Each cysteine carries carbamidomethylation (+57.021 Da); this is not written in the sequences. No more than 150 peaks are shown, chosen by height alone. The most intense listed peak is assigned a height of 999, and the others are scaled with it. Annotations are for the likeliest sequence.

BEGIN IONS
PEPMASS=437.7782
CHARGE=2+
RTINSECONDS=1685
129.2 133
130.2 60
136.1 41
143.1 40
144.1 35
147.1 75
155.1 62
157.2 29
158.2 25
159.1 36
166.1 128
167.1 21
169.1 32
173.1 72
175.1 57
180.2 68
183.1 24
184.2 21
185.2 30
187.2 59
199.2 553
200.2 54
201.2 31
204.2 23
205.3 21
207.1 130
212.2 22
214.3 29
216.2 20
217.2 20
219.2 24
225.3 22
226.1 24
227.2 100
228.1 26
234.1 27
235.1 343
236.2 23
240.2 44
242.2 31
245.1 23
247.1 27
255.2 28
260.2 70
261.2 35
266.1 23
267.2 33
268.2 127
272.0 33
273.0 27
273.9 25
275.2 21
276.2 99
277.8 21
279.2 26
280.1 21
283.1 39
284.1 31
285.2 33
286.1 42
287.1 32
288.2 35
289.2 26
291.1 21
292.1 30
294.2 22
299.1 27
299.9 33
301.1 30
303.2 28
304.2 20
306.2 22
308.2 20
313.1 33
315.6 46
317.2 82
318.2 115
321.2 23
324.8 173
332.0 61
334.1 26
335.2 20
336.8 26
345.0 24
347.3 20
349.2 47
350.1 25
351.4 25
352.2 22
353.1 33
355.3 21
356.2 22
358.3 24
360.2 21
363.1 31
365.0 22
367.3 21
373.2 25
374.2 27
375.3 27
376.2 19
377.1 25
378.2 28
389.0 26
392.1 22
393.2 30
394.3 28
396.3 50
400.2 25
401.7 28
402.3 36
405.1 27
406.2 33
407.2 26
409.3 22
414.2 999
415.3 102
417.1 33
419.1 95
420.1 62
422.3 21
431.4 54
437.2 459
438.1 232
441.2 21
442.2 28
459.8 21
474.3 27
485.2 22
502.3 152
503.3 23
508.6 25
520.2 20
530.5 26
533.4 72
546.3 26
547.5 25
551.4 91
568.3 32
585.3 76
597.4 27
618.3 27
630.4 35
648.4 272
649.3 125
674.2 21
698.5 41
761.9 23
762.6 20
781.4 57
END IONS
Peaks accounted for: 129.2 is y1-H2O, 147.1 is y1, 199.2 is a2, 227.2 is b2, 260.2 is y2, 276.2 is y5 2+, 317.2 is y3, 324.8 is y6 2+, 414.2 is y4, 415.3 is y4 isotope, 551.4 is y5, 597.4 is b6-H2O, 648.4 is y6, 649.3 is y6 isotope
Suggested sequence: LLPHPGLK (99%)
PTMs: none
Calculated monoisotopic mass: 873.5436 Da
Error: -2.0 ppm
Matched intensity: 34%
Backbone bonds with an ion: 6 of 7
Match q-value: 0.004
Termini: one end was not made by the enzyme
Residues the ladder does not order: none

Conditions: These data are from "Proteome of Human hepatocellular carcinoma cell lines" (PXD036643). Sample organism: Homo sapiens. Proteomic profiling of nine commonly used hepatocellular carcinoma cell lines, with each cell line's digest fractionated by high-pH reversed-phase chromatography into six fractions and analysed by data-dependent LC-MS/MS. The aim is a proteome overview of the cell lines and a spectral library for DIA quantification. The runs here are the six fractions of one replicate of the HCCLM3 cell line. Sample details: run type: fraction series; strain: HCCLM3; material: cultured cells; health: hepatocellular carcinoma; medium: DMEM with 10% fetal bovine serum; extract: whole-cell lysate tryptic peptides, high-pH reversed-phase fractionated; fraction: 6. Cleaved with trypsin. The fragmentation method was HCD, and the measurements were made on Q Exactive HF. Fragment masses are of low resolution, good to about 0.5 m/z.